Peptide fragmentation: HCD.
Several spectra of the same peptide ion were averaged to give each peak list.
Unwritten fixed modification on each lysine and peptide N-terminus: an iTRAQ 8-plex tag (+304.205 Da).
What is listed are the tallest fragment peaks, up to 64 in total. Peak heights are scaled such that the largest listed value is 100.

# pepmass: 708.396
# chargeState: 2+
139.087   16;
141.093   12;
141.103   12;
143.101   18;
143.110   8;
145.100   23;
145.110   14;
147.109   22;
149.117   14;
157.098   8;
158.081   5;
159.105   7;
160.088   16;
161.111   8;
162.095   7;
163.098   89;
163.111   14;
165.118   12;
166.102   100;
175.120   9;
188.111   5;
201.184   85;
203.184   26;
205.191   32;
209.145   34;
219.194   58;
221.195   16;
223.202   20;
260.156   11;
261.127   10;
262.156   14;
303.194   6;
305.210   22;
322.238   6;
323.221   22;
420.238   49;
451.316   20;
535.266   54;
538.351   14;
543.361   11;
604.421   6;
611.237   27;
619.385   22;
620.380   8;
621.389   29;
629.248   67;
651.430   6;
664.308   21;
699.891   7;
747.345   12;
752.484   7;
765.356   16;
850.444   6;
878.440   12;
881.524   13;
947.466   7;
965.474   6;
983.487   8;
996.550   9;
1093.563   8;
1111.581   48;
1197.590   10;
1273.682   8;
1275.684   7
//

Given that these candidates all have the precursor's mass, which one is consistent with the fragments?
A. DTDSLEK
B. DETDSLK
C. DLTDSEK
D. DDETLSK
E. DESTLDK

Option: D; peptide: DDETLSK. The counts of b and y ions that match are 4 for A, 6 for B, 4 for C, 12 for D and 5 for E.

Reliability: 99%
Peak labels: y1 451.316 | y2 538.351 | y3 651.430 | y4 752.484 | y5 881.524 | y6 996.550 | b1 420.238 | b2 535.266 | b3 664.308 | b4 765.356 | b5 878.440 | b6 965.474 | b4-H2O 747.345 | b6-H2O 947.466 | a5 850.444 | tag ion 305.210